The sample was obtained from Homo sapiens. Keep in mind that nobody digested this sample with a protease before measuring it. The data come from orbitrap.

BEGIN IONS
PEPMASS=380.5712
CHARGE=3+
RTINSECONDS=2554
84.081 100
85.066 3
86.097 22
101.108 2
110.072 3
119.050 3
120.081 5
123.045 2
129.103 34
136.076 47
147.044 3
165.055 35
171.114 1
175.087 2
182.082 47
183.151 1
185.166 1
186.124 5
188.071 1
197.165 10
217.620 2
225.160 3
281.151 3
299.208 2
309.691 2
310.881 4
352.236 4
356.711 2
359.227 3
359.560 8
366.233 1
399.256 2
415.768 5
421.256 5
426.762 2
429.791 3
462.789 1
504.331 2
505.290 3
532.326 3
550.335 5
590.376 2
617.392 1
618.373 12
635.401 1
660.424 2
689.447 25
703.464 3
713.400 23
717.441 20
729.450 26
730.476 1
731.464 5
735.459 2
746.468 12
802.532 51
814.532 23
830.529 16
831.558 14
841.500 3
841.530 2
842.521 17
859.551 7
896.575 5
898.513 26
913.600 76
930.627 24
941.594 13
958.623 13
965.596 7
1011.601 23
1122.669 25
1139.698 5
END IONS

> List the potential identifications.
KLGKYRIVY
Assignment confidence: high, 99%

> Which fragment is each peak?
[(84.08, "imm(K-NH3)"), (182.08, "y1"), (136.08, "imm(Y)"), (898.51, "y7"), (729.45, "b6-NH3"), (930.63, "a8"), (1011.60, "y8"), (713.40, "y5"), (86.10, "imm(L/I)"), (842.52, "b7-NH3"), (831.56, "a7"), (941.59, "b8-NH3"), (958.62, "b8"), (746.47, "b6"), (859.55, "b7"), (1139.70, "parent"), (550.34, "y4"), (421.26, "y6++"), (505.29, "int GKYR"), (841.50, "y6"), (225.16, "b2-NH3"), (532.33, "y4-H2O"), (281.15, "y2"), (299.21, "b3"), (590.38, "b5"), (841.53, "b7-H2O"), (101.11, "a1")]

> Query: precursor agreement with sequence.
Calc. m/z 380.5694, error +4.8 ppm.

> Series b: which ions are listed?
b3, b5, b6, b7 and b8.

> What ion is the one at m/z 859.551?
The peak at m/z 859.551 is the ion b7, which here means the first 7 residues (KLGKYRI), charge 1+.

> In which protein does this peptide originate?
Bifunctional 3'-5' exonuclease/ATP-dependent helicase WRN (WRN, Q14191), residues 632 to 640.